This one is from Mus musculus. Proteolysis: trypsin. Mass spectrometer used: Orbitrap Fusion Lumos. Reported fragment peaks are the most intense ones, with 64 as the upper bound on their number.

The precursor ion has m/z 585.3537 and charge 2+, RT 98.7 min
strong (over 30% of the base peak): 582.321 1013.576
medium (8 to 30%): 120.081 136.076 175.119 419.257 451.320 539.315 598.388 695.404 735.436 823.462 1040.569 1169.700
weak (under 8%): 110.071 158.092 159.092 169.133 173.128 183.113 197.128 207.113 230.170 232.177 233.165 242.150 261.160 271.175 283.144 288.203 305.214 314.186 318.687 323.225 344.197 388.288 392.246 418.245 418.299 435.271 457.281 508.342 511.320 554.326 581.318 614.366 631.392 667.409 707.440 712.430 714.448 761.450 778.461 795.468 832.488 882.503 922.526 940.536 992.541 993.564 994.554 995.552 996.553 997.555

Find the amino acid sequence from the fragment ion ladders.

Precursor m/z = 585.3537, charge = 2+, neutral mass = 1168.693 Da.

y ions in order from the C-terminus, measured from water plus a proton (19.018):
y1 175.119: +156.101 = R
y2 288.203: +113.084 = L/I
y3 435.271: +147.068 = F
y5 631.392: +196.121 = a gap (could be P + V, in either order)
y6 778.461: +147.069 = F
Spacing between the final y ion and MH+: 391.24 = S with the terminal +304.21

b series | from N-terminus | start H+ (1.007):
b1 392.246: +391.239 = S with the terminal +304.21
b2 539.315: +147.069 = F
b4 735.436: +196.121 = a gap (could be P + V, in either order)
b5 882.503: +147.067 = F
Final b -> MH+ less water: 269.19 = a gap (could be L/I + R, in either order)

Putting the steps together: (+304.21)-SF{196.121}FLR. This is not a full sequence. Mass does not tell L from I, so L stands for either.

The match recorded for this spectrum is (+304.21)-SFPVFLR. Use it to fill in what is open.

196.121 = PV (calculated 196.121)
Calculated mass 1168.693 Da; observed 1168.693 Da.

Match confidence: high, 99%
Fragment matches: {"1169.700": "precursor", "120.081": "immonium F", "175.119": "y(1)", "539.315": "b(2)", "735.436": "b(4)", "631.392": "y(5)", "305.214": "intact tag", "392.246": "b(1)", "614.366": "y(5)-17", "418.245": "y(3)-17", "882.503": "b(5)", "271.175": "y(2)-17", "707.440": "a(4)", "158.092": "y(1)-17", "288.203": "y(2)", "778.461": "y(6)", "435.271": "y(3)", "511.320": "a(2)"}